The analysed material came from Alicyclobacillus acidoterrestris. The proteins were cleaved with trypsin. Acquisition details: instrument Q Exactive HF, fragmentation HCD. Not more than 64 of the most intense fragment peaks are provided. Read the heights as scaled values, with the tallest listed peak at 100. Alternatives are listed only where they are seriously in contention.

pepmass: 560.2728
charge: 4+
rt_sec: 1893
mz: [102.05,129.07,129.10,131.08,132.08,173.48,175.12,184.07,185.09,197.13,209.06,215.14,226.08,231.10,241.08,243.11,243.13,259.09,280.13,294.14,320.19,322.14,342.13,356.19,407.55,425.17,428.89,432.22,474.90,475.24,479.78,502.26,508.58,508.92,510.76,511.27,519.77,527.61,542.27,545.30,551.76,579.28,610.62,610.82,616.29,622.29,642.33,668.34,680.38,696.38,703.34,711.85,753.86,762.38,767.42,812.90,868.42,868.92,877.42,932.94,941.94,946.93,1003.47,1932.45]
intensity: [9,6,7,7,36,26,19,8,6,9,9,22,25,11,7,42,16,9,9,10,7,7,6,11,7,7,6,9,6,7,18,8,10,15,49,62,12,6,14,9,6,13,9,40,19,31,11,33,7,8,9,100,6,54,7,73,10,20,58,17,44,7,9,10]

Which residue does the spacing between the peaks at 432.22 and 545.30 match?
The two peaks differ by 113.08; this matches leucine or isoleucine (L/I), residue mass 113.08.

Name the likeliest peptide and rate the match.
NQIEETTSDFDREKLQER
Estimated confidence: 99%

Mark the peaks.
E immonium = 102.05 | y1 = 175.12 | int IE-CO = 215.14 | b2-NH3 = 226.08 | int ET = 231.10 | int EE-H2O = 241.08 | b2 = 243.11 | int IE = 243.13 | int EE = 259.09 | y7+++ = 320.19 | b3 = 356.19 | y9+++ = 407.55 | y3 = 432.22 | y11+++ = 474.90 | y11+++ 13C = 475.24 | y7++ = 479.78 | y12+++ = 508.58 | y12+++ 13C = 508.92 | y13+++ = 542.27 | y4 = 545.30 | y9++ = 610.82 | y10++ = 668.34 | y11-NH3++ = 703.34 | y11++ = 711.85 | y12-NH3++ = 753.86 | y12++ = 762.38 | y13++ = 812.90 | y14-H2O++ = 868.42 | y14-H2O++ 13C = 868.92 | y14++ = 877.42 | y15-H2O++ = 932.94 | y15++ = 941.94

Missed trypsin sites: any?
Missed after R12 and K14; count 2.

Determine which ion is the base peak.
m/z 711.85 is due to y11++, that is, the last 11 residues (SDFDREKLQER), charge 2+.

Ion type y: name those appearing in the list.
y1, y3, y4, y7, y9, y10, y11, y12, y13, y14 and y15.